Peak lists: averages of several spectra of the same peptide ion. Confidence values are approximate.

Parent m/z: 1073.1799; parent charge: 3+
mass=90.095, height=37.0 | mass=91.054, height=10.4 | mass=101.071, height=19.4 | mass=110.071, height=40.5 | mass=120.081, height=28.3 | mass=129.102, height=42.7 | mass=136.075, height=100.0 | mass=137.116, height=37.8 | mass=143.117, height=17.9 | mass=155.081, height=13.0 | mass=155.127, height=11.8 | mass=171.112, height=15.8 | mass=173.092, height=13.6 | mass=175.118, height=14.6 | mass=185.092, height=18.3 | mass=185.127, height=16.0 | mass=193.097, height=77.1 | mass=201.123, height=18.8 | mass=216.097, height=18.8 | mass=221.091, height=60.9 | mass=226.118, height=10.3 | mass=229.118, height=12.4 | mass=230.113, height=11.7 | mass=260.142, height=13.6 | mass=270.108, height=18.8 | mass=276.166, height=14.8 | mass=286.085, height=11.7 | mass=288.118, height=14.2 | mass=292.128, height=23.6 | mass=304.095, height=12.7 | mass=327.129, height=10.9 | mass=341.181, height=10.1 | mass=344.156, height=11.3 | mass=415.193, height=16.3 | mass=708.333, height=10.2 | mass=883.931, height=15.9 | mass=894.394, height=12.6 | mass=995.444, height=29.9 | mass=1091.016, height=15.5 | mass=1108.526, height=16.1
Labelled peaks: imm. H = 110.071 | y9 = 995.444 | imm. F = 120.081 | imm. Q = 101.071 | TGE-18 internal = 270.108 | b3 = 216.097 | b5 = 415.193 | y10 = 1108.526 | y2 = 276.166 | y1 = 175.118 | TGE internal = 288.118 | y8 = 894.394 | b4 = 344.156 | b4-17 = 327.129 | y6 = 708.333 | PDK internal = 341.181
Potential peptides:
* SGAQAVCFAPDKQQVDVIN[Deamidated]HLTGEAMTETR	90%
Modified residues: deamidation on N19 | Chemical formula: C135H217N39O48S2 | Share of listed intensity explained: 32% | Protein: Glyoxalase ElbB (elbB, P0ABU5) | Residues: 32-61 | Protein's organism: Escherichia coli | Residues the ladder does not order: S1-A3, V6-H20, G23-E24, A25-E28

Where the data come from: Source species: Escherichia coli. These are HCD spectra.